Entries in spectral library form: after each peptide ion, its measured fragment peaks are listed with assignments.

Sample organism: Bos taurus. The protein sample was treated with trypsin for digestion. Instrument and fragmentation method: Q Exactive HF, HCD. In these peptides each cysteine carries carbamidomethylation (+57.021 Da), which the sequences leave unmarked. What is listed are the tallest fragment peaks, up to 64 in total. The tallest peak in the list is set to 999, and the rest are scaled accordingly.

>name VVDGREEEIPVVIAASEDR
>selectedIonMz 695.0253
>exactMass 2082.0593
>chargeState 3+
MZ;Abund;Ion
141.102;304;
147.113;290;
159.091;75;
169.097;265;
169.133;627;internal-PV-CO
171.149;177;a_2
175.119;504;y_1
185.165;251;internal-VI-CO
187.145;133;
187.955;76;
197.129;951;internal-PV
199.142;72;b_2
201.123;85;
213.087;138;
213.160;92;internal-VI
214.571;77;
215.138;122;
222.124;82;
239.150;361;
240.134;290;
244.165;127;
258.145;80;
270.111;115;
270.145;90;
278.118;83;
290.145;199;y_2
296.196;504;internal-PVV
304.094;191;
304.136;272;
326.173;119;
339.202;169;
356.227;99;
409.041;75;
409.278;108;internal-IPVV
454.233;105;
476.273;184;
506.224;399;y_4
577.259;795;y_5
590.343;80;
645.023;75;
648.294;999;y_6
685.875;320;
686.375;352;
718.399;176;b_13^2
761.376;784;y_7
797.461;94;
831.474;124;
860.447;733;y_8
914.420;761;b_8
918.497;217;
952.981;84;
957.506;94;
959.516;151;y_9
1027.508;995;b_9
1028.496;466;
1029.512;122;
1033.534;198;
1056.570;389;y_10
1069.559;165;
1132.603;286;
1223.608;329;b_11
1224.637;190;
1322.675;233;b_12
1698.616;87;
$$$$
P(correct): 0.99

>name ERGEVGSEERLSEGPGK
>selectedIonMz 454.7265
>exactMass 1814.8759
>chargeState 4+
MZ;Abund;Ion
147.112;175;y_1
158.092;80;
171.076;73;
175.119;379;
186.091;139;
187.071;90;
189.087;79;
204.134;85;y_2
207.113;759;
213.086;80;
217.082;84;
217.548;194;
231.113;986;
235.107;190;
254.136;87;
257.162;72;
259.108;254;
268.140;73;b_2-H2O
269.124;97;b_2-NH3
274.187;884;
279.079;71;
286.150;197;b_2
301.187;190;y_3
304.134;100;
314.150;124;
325.162;120;b_3-H2O
342.144;82;
343.173;93;b_3
358.209;280;y_4
360.157;162;
387.193;98;
402.247;90;
403.230;86;
426.209;83;
437.232;377;
442.243;82;internal-RGEV
444.221;240;a_4
459.267;368;
460.252;706;
471.189;91;
472.216;999;b_4
484.227;72;
486.760;99;y_9^2
492.745;105;
493.243;123;
501.754;259;
535.262;90;
543.274;130;
551.276;90;y_10^2
552.275;292;
571.283;253;b_5
574.281;73;y_6
588.310;309;
594.798;187;y_11^2
600.277;88;
614.299;110;y_12-H2O^2
623.310;203;y_12^2
628.306;155;b_6
645.301;98;
675.342;862;
717.351;105;
791.366;93;
831.381;79;
888.404;86;
$$$$
P(correct): 0.99

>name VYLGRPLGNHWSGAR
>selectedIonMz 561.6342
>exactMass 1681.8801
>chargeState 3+
MZ;Abund;Ion
147.065;52;
147.076;761;
147.113;122;
158.092;105;y_1-NH3
159.078;56;
159.092;117;immonium W
175.119;414;y_1
185.055;82;
187.072;205;
201.069;61;
212.102;65;
216.397;400;
219.113;328;
226.082;77;
227.065;61;
235.144;573;a_2
244.092;93;
245.075;166;
247.075;53;
258.108;68;
262.103;417;
263.138;216;b_2
265.120;52;
267.116;217;
269.119;54;
272.171;999;
295.111;83;
298.103;66;
304.100;81;
304.136;77;
327.213;66;internal-LGR
329.145;75;
333.139;136;
340.123;72;
341.110;189;
358.138;162;
373.135;75;
390.211;235;y_4
395.155;53;
412.182;155;
429.212;64;
439.193;136;
440.176;178;
440.283;62;
457.205;182;
520.202;90;
533.281;83;
576.289;285;y_5
586.258;57;
604.278;58;
618.359;76;
654.338;86;y_12^2
702.377;52;y_13-NH3^2
710.883;243;y_13^2
725.383;58;
737.385;102;
772.319;54;
790.337;57;
792.409;139;y_14^2
839.968;52;
970.537;137;b_9
1045.415;60;
1115.443;80;
1116.445;144;
$$$$
P(correct): 0.99

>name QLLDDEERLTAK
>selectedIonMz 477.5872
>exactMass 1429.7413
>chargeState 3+
MZ;Abund;Ion
141.066;144;
143.117;144;
147.113;999;y_1
152.107;87;
171.112;125;
171.149;240;
175.119;397;
183.114;132;
183.149;146;
185.057;78;
185.165;92;
196.145;817;
197.128;980;
199.180;192;
201.123;192;y_2-NH3
211.143;86;
214.155;334;a_2
218.150;311;y_2
219.149;176;
224.139;401;b_2-H2O
225.122;166;b_2-NH3
229.119;159;
234.144;266;
242.149;82;b_2
288.204;176;
304.115;413;
319.199;90;y_3
333.214;84;
359.216;148;y_6^2
423.738;152;y_7^2
452.251;126;b_4-H2O
455.215;162;
471.585;137;prec-H2O^3
471.920;150;prec-H2O^3 13C
481.251;201;y_8^2
481.762;112;
525.751;113;
538.765;293;y_9^2
567.277;176;b_5-H2O
575.550;79;
582.290;98;
588.376;86;y_5
595.303;201;y_10^2
650.268;111;
693.485;140;
714.404;759;
797.353;170;
859.379;136;
927.480;82;
1043.501;102;
$$$$
P(correct): 0.99

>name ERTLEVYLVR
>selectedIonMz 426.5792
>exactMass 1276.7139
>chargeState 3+
MZ;Abund;Ion
141.066;11;
142.097;14;
147.112;16;
155.094;13;
158.093;13;y_1-NH3
173.127;14;
175.119;91;y_1
183.113;12;
185.165;21;
187.144;17;
199.182;14;
201.124;50;
212.176;35;
216.907;49;
216.934;54;
217.134;34;
233.164;15;
244.034;11;
245.128;23;
248.160;14;
249.097;22;
249.125;24;
249.159;16;
266.125;45;
272.136;20;
274.188;39;y_2
289.162;29;
304.134;25;
358.212;28;
358.686;12;
360.198;74;
367.271;231;
372.684;21;
387.214;14;
387.271;82;y_3
409.292;999;
415.230;14;
428.261;43;
429.225;29;
451.266;11;
461.248;45;
500.238;34;
505.268;11;
526.274;17;
550.334;106;y_4
573.701;12;
575.328;23;
583.301;16;
601.316;46;
629.323;81;b_5
649.402;27;y_5
696.383;17;
728.396;22;b_6
$$$$
P(correct): 0.99